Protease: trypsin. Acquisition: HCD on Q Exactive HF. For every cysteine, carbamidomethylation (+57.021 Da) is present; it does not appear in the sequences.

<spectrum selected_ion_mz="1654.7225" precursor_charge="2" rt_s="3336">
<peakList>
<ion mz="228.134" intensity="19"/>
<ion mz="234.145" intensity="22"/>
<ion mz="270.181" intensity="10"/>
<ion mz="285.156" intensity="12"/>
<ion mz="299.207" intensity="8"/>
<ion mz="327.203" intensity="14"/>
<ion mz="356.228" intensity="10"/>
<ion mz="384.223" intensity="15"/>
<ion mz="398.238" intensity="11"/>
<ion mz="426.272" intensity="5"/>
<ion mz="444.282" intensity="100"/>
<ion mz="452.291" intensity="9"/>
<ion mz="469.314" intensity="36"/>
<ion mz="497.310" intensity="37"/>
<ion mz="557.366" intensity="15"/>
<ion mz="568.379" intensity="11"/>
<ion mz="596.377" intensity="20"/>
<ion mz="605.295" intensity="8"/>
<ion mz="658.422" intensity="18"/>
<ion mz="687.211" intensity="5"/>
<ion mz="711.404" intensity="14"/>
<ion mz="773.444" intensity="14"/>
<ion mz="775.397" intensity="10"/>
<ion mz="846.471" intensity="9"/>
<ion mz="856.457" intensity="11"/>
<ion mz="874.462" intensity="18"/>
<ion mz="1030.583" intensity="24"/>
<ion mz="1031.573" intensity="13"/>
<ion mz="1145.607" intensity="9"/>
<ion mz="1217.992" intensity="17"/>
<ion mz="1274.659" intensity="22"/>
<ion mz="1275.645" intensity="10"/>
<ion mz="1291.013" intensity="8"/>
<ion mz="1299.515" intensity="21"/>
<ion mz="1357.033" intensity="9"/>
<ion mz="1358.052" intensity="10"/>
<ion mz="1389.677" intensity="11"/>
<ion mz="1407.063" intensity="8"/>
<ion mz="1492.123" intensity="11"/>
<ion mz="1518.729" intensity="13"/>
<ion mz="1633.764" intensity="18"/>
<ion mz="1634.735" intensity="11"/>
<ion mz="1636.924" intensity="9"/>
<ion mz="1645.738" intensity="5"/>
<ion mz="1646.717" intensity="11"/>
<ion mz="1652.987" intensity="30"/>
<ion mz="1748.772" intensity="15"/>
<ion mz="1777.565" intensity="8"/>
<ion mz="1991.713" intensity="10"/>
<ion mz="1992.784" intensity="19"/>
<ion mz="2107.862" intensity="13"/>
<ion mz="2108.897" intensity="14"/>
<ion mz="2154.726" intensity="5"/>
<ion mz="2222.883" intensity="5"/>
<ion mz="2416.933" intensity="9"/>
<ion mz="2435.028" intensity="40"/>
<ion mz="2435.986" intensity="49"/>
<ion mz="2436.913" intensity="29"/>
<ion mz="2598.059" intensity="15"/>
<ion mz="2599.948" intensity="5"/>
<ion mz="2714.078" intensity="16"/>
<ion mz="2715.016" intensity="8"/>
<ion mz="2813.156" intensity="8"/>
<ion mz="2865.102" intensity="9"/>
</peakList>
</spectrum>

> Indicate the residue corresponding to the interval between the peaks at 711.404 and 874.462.
Measured gap 163.058 versus residue mass 163.063: a match to tyrosine (Y).

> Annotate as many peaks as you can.
234.145 is y2, 444.282 is y4, 557.366 is y5, 658.422 is y6, 773.444 is y7, 1030.583 is y9, 1145.607 is y10, 1274.659 is y11, 1389.677 is y12, 1518.729 is y13, 1633.764 is y14, 1748.772 is y15, 2107.862 is y18, 2222.883 is y19, 1217.992 is y21++, 2598.059 is y22, 1299.515 is y22++, 1357.033 is y23++, 228.134 is b3, 327.203 is b4, 384.223 is b5, 497.310 is b6, 596.377 is b7, 711.404 is b8, 874.462 is b9, 426.272 is y4-H2O, 2416.933 is y21-H2O, 1291.013 is y22-NH3++, 856.457 is b9-H2O, 299.207 is a4, 356.228 is a5, 469.314 is a6, 568.379 is a7, 846.471 is a9, 1645.738 is precursor-H2O++, 270.181 is internal GLV, 687.211 is internal PDDDED

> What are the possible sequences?
GGLVGLVDYPDDDEDDDEDEDKEDTLPLSK
ID confidence: high

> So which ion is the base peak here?
The peak at m/z 444.282 comes from y4, that is, the last 4 residues (PLSK), charge 1+.